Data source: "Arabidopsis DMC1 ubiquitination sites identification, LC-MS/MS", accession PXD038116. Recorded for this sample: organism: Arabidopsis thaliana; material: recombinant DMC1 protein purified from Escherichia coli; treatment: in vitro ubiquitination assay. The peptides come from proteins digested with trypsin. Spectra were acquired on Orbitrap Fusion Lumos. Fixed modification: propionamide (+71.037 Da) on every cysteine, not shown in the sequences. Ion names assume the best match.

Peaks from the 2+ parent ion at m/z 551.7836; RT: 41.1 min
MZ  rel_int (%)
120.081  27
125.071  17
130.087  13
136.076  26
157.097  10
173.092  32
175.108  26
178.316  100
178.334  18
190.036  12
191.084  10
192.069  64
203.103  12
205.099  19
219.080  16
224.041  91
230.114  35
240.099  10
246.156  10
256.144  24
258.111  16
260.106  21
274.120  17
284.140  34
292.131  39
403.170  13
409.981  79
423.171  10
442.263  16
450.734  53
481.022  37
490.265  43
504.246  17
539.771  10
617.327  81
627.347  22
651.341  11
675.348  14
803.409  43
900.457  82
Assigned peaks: 246.156 is y2 +AR, 504.246 is y4 +EE, 617.327 is y5 +L, 803.409 is y6 +W, 900.457 is y7 +P, 450.734 is y7²⁺, 203.103 is b2 +TT, 175.108 is a2
Best match: TTPWLEEAR (0.98)
Formula: C49H75N13O16; Calculated monoisotopic mass: 1101.5455 Da; Backbone bonds with an ion: 5 of 8; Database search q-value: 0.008; Measured neutral mass: 1101.553 Da; Stretches of unproven order: A8-R9